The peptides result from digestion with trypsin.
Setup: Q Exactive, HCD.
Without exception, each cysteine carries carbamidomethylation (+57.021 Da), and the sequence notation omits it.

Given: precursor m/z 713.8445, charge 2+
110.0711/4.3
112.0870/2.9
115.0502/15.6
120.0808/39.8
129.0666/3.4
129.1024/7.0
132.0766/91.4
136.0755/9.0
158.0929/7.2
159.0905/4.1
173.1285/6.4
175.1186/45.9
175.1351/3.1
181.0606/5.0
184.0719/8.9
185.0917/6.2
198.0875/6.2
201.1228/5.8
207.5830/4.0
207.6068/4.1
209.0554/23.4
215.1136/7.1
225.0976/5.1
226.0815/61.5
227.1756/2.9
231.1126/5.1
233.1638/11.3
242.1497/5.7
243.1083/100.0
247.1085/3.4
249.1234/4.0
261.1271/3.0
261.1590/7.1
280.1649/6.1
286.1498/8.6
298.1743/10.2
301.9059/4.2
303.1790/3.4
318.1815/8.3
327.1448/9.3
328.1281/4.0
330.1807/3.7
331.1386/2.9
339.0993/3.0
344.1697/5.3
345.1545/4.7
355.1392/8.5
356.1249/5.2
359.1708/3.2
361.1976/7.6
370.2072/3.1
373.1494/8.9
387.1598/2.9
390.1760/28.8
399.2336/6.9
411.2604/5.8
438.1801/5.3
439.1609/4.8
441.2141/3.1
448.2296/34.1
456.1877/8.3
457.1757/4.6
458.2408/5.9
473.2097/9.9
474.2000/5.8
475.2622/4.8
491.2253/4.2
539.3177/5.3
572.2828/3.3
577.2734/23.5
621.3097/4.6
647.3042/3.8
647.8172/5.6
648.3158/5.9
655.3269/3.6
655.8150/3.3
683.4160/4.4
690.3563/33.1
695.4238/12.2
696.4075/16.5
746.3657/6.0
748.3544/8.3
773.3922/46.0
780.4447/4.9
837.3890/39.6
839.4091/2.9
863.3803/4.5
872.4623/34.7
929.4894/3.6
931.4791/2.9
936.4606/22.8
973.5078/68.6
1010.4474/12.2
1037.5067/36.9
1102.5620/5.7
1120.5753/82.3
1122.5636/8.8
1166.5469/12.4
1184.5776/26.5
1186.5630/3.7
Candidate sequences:
- NQFTVM[Oxidation]LESWR, probability 0.99
Chemical formula: C63H95N17O19S; Theoretical neutral mass: 1425.6711 Da; Error: +2.4 ppm; Matched intensity: 63%; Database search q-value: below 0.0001; Neutral mass: 1425.674 Da
Peak annotations: imm. R-NH3 112.0870, imm. F 120.0808, y1-NH3 158.0929, imm. W 159.0905, int. TV-CO 173.1285, y1 175.1186, int. TV 201.1228, a2 215.1136, b2-H2O 225.0976, b2-NH3 226.0815, int. FT-H2O 231.1126, b2 243.1083, int. VM[Oxidation] 247.1085, int. FT 249.1234, int. M[Oxidation]L 261.1271, y2-NH3 344.1697, y2 361.1976, b3-NH3 373.1494, b3 390.1760, y3 448.2296, b4-H2O 473.2097, b4-NH3 474.2000, b4 491.2253, b5-H2O 572.2828, y4 577.2734, y10-H2O(2+) 647.8172, y10-H2O(2+) iso1 648.3158, y5 690.3563, y6-CH4SO 773.3922, y6 837.3890, y7-CH4SO 872.4623, y7 936.4606, y8-CH4SO 973.5078, y8 1037.5067, y9-CH4SO 1120.5753, y9 1184.5776